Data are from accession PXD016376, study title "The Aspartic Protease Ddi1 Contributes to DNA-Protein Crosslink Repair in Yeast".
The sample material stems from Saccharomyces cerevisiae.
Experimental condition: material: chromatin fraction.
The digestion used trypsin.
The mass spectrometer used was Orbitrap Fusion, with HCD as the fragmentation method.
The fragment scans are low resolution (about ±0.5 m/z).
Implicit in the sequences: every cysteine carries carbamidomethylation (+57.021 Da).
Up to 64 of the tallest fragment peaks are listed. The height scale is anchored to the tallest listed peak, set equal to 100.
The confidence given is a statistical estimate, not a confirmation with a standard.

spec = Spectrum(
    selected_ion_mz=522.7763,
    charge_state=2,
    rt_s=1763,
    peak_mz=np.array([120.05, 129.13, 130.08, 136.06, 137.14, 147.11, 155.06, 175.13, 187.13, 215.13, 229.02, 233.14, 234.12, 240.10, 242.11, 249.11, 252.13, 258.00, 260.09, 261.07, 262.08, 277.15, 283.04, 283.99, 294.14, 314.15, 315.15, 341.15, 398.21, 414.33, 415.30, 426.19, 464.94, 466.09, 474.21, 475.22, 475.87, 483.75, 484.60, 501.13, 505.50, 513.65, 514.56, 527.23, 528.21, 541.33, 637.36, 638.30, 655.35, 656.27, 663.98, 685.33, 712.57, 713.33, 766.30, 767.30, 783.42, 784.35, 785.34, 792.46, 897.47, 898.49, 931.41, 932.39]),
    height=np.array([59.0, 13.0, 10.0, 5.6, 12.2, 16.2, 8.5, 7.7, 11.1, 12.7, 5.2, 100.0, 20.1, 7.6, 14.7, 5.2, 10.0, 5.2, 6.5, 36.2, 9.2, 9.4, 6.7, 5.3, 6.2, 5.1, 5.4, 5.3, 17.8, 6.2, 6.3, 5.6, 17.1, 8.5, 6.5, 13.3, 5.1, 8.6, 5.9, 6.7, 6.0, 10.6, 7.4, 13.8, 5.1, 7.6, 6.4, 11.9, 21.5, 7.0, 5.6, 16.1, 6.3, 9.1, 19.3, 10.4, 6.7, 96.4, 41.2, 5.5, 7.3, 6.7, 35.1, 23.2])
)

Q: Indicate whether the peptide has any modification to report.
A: Yes, specifically a heavy SILAC label on K9.

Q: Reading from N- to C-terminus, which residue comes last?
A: Lysine, K.

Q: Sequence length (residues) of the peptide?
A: The peptide is 9 residues long.

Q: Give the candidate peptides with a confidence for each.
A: LFEQEGVSK(+8.01) [confident]

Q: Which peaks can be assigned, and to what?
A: 155.06 = y(1); 242.11 = y(2); 341.15 = y(3); 398.21 = y(4); 527.23 = y(5); 655.35 = y(6); 784.35 = y(7); 931.41 = y(8); 261.07 = b(2); 137.14 = y(1)-H2O; 637.36 = y(6)-H2O; 638.30 = y(6)-NH3; 766.30 = y(7)-H2O; 501.13 = b(4)-NH3; 233.14 = a(2); 513.65 = prec-H2O(2+); 120.05 = imm. F; 528.21 = y(5) iso1; 656.27 = y(6) iso1; 785.34 = y(7) iso1; 932.39 = y(8) iso1

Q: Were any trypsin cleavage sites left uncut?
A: No missed cleavages.

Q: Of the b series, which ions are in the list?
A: b2.

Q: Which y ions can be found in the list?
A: y1, y2, y3, y4, y5, y6, y7 and y8.

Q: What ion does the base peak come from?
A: m/z 233.14 represents a(2), namely the first 2 residues (LF), charge 1+, minus CO.